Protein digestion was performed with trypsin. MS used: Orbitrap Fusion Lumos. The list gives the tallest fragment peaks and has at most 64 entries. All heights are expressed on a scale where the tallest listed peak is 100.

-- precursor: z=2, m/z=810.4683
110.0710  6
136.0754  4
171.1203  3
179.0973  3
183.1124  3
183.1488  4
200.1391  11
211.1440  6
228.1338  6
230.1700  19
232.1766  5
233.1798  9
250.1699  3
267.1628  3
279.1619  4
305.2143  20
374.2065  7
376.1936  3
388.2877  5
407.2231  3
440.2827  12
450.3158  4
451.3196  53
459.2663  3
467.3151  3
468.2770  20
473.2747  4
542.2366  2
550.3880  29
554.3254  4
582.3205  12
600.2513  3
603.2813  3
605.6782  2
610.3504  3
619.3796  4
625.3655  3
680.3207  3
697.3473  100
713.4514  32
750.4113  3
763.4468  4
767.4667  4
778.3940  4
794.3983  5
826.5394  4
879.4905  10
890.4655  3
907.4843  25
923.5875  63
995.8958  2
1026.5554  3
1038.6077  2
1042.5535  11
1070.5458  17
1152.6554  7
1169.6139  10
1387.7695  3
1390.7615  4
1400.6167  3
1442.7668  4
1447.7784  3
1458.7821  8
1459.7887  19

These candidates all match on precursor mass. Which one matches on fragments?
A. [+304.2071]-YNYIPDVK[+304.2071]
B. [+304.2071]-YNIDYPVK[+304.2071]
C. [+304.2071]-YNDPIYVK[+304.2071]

(C)

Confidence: high
Matched peaks: 136.0754 (imm. Y) | 183.1488 (internal PI-CO) | 211.1440 (internal PI) | 305.2143 (cleaved tag) | 374.2065 (internal PIY) | 440.2827 (a1) | 451.3196 (y1) | 468.2770 (b1) | 473.2747 (internal PIYV) | 550.3880 (y2) | 554.3254 (a2) | 582.3205 (b2) | 680.3207 (b3-NH3) | 697.3473 (b3) | 713.4514 (y3) | 794.3983 (b4) | 826.5394 (y4) | 879.4905 (a5) | 890.4655 (b5-NH3) | 907.4843 (b5) | 923.5875 (y5) | 1038.6077 (y6) | 1042.5535 (a6) | 1070.5458 (b6) | 1152.6554 (y7) | 1169.6139 (b7)